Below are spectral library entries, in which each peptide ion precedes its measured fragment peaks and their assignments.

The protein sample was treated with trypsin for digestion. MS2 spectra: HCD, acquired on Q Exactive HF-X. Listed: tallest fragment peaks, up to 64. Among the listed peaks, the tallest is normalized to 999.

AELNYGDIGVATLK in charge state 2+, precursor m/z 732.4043
102.0567 88 imm E
120.0825 233
129.1040 142 y1-H2O
130.0880 68 y1-NH3
136.0775 127 imm Y
145.0988 38
147.1147 169 y1
155.0834 85
171.1152 36 internal-IG
173.0943 456 a2
175.0887 37
175.1211 88
183.1153 64
183.1514 41
187.1463 47 internal-TL-CO
200.1418 86 internal-LN-CO
201.0895 999 b2
211.1106 57
212.1055 80
215.1419 108 internal-TL
217.1363 53
228.1372 402 internal-LN
243.1375 42 internal-EL
245.1320 40
250.1217 130 internal-NY-CO
260.2000 101 y2
270.1123 37
278.1171 85 internal-NY
300.9291 44
314.1763 182 b3
319.1340 49
339.1703 61 internal-ELN-H2O
357.1808 47 internal-ELN
361.2490 178 y3
383.1973 97
391.2033 54 internal-LNY
411.1913 72 b4-NH3
428.2186 131 b4
432.2192 49
432.2863 264 y4
503.3006 49
504.3047 98
531.3589 62 y5
546.2635 103
563.2874 42 a5
588.3792 404 y6
591.2844 114 b5
638.8315 49
644.3753 54
651.6682 42
691.3999 52
701.4650 282 y7
714.4067 46
715.3912 59
779.3737 43
816.4946 169 y8
873.5154 911 y9
878.4358 76
1036.5802 513 y10
1133.5956 80 y11-NH3
1150.6248 357 y11
1163.5446 51
1246.6796 39 y12-NH3
1263.7107 116 y12
Chance of being right: 90%

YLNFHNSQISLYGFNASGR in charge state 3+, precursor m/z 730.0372
101.0725 57 imm Q
110.0729 72 imm H
120.0824 483 imm F
136.0774 946 imm Y
173.1307 92 internal-IS-CO
175.1211 88 y1
191.1206 52
196.1466 48
197.1309 102
201.1258 90 internal-IS
214.1575 225
224.1418 57
242.1529 136
249.1627 285 a2
277.1578 134 b2
279.1004 48
296.1642 59
313.1904 87
319.1769 98 y3
334.1433 89
343.2130 162
390.2166 115 y4
436.2114 64 y8²⁺
447.2225 80
502.7389 87 b8²⁺
504.2585 234 y5
557.3518 168
561.3355 68
593.7926 116 b10-H2O²⁺
602.8014 66 b10²⁺
617.2908 49
651.3288 249 y6
656.4179 110
675.8696 72
676.3613 51
708.3508 999 y7
724.3760 176
726.3918 129
728.3192 62
766.3945 57
793.4792 125
807.9238 121
841.4041 48
865.4398 110
871.4156 752 y8
910.4286 57
915.5470 50
916.5249 80
938.9720 55
974.4951 90
984.4998 168 y9
986.4692 62
987.4501 51 b8-NH3
993.5933 68
1004.4713 218 b8
1071.5337 256 y10
1073.5245 74
1079.6010 56
1117.5548 87 b9
1121.6584 50
1186.5803 161 b10-H2O
1204.5914 79 b10
1232.5647 91
1317.6729 51 b11
Chance of being right: 99%

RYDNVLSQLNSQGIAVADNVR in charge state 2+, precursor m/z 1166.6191
128.6743 40
128.7304 38
129.1037 26
129.6200 754
129.6322 130
129.6756 687
129.6878 118
129.7312 133
133.0878 54
147.1145 28
157.1106 38 y1-H2O
158.0950 35 y1-NH3
175.1210 185 y1
186.1261 27 internal-NV-CO
214.1212 28 internal-NV
244.1696 29
274.1916 43 y2
291.6397 43
291.7671 37
300.9423 145
320.1769 66 b2
357.1817 71 internal-AVAD
371.2094 52 y3-NH3
388.2346 930 y3
416.9406 32
435.2036 709 b3
470.2672 50
503.2604 44 y4
557.2727 33 y5-NH3
574.3035 38 y5
648.3189 35 b5
744.4100 44 y7
753.3976 115
761.4006 62 b6
848.4381 30 b7
860.4390 35
908.4778 41
914.5220 30 y9
916.4948 156
958.5302 26
976.5057 30 b8
1129.6191 34 y11
1130.6240 35 y11 iso1
1138.0984 65
1144.1511 35
1144.6257 34
1145.1056 102
1149.5984 61
1151.6211 45
1152.1056 53
1157.6365 232
1158.1094 999 prec-NH3²⁺
1159.0845 259
1160.1193 25
1243.6570 32 y12
1395.7094 31
1396.6685 32
1418.6967 31
1511.8340 41
1599.7883 30
1758.9464 27 b16
1898.0377 167 y18
1899.0034 114
1945.0079 198 b18
Chance of being right: 99%